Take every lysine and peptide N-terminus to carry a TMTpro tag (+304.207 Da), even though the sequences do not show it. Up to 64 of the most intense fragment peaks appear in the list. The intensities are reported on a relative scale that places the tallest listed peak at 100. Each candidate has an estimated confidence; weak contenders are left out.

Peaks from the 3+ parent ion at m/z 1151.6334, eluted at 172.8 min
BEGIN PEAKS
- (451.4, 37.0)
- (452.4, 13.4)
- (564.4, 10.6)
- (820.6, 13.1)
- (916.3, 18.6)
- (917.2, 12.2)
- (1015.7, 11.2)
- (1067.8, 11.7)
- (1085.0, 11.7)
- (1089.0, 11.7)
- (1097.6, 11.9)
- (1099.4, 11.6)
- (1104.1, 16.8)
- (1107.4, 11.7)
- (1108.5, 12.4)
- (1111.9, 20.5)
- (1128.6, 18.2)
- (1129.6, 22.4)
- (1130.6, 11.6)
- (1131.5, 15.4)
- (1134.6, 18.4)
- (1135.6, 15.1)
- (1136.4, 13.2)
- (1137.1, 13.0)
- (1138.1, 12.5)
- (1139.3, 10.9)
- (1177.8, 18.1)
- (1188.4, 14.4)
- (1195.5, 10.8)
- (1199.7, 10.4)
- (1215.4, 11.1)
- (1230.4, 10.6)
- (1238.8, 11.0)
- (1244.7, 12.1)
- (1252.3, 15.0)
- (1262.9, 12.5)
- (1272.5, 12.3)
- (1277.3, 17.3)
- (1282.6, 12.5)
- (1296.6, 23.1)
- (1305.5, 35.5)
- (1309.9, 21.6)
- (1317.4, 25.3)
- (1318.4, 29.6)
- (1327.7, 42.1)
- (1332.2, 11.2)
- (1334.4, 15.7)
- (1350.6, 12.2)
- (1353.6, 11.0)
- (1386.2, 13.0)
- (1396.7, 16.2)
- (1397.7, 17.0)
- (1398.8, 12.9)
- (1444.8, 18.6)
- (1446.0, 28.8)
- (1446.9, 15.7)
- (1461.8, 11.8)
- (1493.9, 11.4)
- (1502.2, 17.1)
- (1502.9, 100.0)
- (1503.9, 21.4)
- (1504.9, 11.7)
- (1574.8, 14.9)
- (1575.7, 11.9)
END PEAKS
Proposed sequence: AVQDVESLSNLIQEILDFDQAQQIK
ID confidence: probable
Modifications: only the fixed ones; Formula: C140[13C]14H252N34[15N]4O50; Precursor error: +2.6 ppm; Bond coverage: 6 of 24; Species: Homo sapiens; Residues the ladder does not order: A1-E14, D17-F18, D19-A21
Interpreted peaks:
451.4 → y1
452.4 → y1 isotope
564.4 → y2
820.6 → y4
916.3 → b14++
1128.6 → b8-H2O
1129.6 → b8-NH3
1130.6 → b8-NH3 isotope
1134.6 → y7
1135.6 → y7 isotope
1317.4 → b21++
1396.7 → y9
1397.7 → y9 isotope
1502.2 → b24++

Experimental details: Sample: Homo sapiens. Sample details: strain: HEK293T; material: cultured cells; extract: AHA-labelled newly synthesized proteins, streptavidin enrichment. For digestion, trypsin was used. Instrument = Orbitrap Fusion Lumos; fragmentation = CID. Expect fragment mass errors of up to 0.5 m/z.